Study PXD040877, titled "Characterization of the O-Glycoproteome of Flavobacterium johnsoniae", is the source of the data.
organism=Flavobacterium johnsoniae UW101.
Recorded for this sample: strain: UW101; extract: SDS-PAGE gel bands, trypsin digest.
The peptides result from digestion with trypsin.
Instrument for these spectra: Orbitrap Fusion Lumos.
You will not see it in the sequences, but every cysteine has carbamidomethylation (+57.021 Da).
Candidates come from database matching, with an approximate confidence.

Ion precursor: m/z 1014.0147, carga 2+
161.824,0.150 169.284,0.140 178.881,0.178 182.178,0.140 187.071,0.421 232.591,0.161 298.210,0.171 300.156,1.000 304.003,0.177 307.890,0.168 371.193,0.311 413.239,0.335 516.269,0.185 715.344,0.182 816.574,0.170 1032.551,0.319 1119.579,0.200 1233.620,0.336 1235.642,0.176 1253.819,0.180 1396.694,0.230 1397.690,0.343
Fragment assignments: 1032.551 y9+, 1119.579 y10+, 1233.620 y11+, 1396.694 y12+, 187.071 b2+, 300.156 b3+, 413.239 b4+, 298.210 ALL internal, 1397.690 y12+ isotope
Candidates, best first:
#1 DALLAFYNSTNGSNWLLK (0.90)
Modifications: none | Molecular formula: C93H139N23O28 | Monoisotopic mass: 2026.0160 Da | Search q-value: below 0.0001 | Taxon: Flavobacterium johnsoniae | Neutral mass: 2026.015 Da